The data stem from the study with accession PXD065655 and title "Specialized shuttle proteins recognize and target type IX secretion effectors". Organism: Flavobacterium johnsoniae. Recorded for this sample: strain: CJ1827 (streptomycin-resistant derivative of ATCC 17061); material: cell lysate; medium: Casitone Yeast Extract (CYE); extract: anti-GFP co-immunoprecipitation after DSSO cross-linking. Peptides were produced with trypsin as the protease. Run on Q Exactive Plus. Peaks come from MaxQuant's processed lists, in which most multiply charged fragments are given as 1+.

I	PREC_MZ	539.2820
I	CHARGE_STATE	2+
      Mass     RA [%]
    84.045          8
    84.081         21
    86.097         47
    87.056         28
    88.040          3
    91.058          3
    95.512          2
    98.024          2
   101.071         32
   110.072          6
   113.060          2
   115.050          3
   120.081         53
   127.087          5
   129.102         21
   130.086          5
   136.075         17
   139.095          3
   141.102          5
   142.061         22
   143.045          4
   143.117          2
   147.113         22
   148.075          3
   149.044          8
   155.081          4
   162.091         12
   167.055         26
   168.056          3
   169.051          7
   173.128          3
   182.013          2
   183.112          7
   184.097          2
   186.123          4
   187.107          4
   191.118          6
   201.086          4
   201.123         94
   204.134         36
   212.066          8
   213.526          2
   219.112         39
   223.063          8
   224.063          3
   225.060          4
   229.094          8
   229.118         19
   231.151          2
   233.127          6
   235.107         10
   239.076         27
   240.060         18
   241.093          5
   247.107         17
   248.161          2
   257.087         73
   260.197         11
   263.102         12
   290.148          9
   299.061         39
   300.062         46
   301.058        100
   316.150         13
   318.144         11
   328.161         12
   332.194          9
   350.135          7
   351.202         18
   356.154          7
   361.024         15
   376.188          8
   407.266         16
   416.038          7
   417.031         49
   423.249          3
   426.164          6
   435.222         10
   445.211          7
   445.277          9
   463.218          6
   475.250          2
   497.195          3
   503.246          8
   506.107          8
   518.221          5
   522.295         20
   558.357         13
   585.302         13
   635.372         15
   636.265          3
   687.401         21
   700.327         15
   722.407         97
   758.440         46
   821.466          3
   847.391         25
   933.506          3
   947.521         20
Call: (+27.99)-NNVSIDFLK
Confidence: likely
What each peak is: 147.113 [y(1)] | 260.197 [y(2)] | 407.266 [y(3)] | 522.295 [y(4)] | 635.372 [y(5)] | 722.407 [y(6)] | 821.466 [y(7)] | 143.045 [b(1)] | 257.087 [b(2)] | 356.154 [b(3)] | 129.102 [y(1)-H2O] | 130.086 [y(1)-NH3] | 239.076 [b(2)-H2O] | 240.060 [b(2)-NH3] | 426.164 [b(4)-NH3] | 115.050 [a(1)] | 229.094 [a(2)] | 328.161 [a(3)] | 316.150 [internal SID] | 376.188 [internal IDF] | 463.218 [internal SIDF] | 84.081 [immonium K-NH3] | 86.097 [immonium L/I] | 87.056 [immonium N] | 88.040 [immonium D] | 120.081 [immonium F]